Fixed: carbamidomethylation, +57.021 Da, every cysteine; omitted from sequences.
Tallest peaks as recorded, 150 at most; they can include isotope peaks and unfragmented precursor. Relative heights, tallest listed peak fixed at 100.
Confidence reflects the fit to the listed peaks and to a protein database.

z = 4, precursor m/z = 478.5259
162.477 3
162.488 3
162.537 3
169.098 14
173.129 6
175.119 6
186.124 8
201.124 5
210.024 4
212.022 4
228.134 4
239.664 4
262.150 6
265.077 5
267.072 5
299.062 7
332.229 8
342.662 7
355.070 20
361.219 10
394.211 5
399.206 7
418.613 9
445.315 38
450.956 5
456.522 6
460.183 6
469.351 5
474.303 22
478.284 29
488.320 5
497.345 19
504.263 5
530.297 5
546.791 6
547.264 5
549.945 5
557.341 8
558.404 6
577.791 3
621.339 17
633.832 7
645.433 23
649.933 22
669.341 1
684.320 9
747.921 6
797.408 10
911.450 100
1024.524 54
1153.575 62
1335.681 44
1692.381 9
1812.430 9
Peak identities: 332.229 (y3 +GKK), 445.315 (y4 +L), 558.404 (y5 +L), 645.433 (y6 +S), 547.264 (b4), 684.320 (b5 +H), 342.662 (b5++), 797.408 (b6 +I), 399.206 (b6++), 911.450 (b7 +N), 1024.524 (b8 +L), 1153.575 (b9 +E), 633.832 (b10++ +L), 504.263 (b8-NH3++), 1335.681 (b11-H2O), 173.129 (int. LS-CO), 186.124 (int. GK), 201.124 (int. LS), 228.134 (int. IN)
Likeliest peptide: REFNHINLELSLLGKK 0.99
Mods: none
Matched intensity: 58%
Backbone bonds with an ion: 10 of 15
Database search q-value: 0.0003
Stretches of unproven order: R1-N4, G14-K16

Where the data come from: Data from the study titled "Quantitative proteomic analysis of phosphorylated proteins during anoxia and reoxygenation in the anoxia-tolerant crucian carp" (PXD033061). The biological material was derived from Carassius carassius. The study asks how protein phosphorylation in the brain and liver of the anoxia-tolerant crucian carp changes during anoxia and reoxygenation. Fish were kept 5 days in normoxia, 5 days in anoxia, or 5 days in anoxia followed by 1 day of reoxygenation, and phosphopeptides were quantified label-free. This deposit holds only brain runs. Digest: trypsin. Instrument: Q Exactive.